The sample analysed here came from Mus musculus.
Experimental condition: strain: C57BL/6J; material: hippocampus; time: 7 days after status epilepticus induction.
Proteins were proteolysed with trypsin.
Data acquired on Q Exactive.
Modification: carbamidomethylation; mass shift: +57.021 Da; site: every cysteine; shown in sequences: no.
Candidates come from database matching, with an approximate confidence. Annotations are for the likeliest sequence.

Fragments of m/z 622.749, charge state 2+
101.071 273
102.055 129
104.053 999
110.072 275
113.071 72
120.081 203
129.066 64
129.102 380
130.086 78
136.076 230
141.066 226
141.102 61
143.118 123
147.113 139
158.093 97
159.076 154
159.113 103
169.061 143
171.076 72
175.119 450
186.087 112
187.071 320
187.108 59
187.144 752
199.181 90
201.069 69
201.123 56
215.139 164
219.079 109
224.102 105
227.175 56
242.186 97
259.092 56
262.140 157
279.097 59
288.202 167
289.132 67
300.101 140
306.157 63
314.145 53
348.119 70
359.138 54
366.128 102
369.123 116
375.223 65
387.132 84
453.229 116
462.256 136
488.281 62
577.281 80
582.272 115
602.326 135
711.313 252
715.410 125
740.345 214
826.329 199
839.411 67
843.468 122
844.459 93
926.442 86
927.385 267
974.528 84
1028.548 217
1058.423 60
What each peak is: {"175.119": "y1", "306.157": "y2", "453.229": "y3", "582.272": "y4", "711.313": "y5", "826.329": "y6", "927.385": "y7", "1058.423": "y8", "187.071": "b2", "158.093": "y1-NH3", "289.132": "y2-NH3", "169.061": "b2-H2O", "300.101": "b3-H2O", "159.076": "a2", "348.119": "int. DMT", "102.055": "immonium E", "104.053": "immonium M", "120.081": "immonium F"}
Candidates, best first:
#1 ADMTDEEFMR | confident
PTMs: none | Formula: C50H77N13O20S2 | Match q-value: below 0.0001 | Protein match: Protein bassoon (Bsn, O88737) | Position in protein: 849-858 | Organism: Mus musculus | Stretches of unproven order: A1-D2